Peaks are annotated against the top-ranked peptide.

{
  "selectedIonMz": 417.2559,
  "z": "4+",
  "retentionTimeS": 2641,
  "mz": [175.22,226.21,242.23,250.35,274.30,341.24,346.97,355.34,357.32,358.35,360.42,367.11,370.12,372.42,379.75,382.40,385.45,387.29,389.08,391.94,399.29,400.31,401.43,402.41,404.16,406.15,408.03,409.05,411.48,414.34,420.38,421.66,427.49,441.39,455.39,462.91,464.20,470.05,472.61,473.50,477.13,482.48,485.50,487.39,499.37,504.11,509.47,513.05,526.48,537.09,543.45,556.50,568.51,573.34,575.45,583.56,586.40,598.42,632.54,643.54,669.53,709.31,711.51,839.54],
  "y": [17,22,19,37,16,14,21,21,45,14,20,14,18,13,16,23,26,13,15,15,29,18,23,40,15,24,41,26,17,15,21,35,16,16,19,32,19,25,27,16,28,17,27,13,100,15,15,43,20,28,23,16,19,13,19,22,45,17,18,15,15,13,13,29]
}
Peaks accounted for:
  175.22 y1
  274.30 y2
  402.41 y3
  499.37 y4
  250.35 y4^2
  586.40 y5
  414.34 y7^2
  242.23 b2
  355.34 b3
  598.42 b5
  669.53 b6
  839.54 b8
  420.38 b8^2
  477.13 b9^2
Call: LKIDKAVALQSPQVR, probability 0.99
Mods: none
Precursor mass error: +0.5 ppm
Matched intensity: 29%
Bonds covered: 11 of 14
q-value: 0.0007
Source protein: Cytochrome b-c1 complex subunit 2, mitochondrial (UQCRC2, A0A6J0U360)
Location: 162-176
Residues the ladder does not order: L1-K2, D4-K5, V7-A8

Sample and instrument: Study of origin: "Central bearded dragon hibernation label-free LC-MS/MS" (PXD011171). The origin of the sample is Pogona vitticeps. Peptides were generated by digestion with trypsin. Spectra were acquired on Orbitrap Fusion Lumos. Fragment tolerance: 0.5 m/z.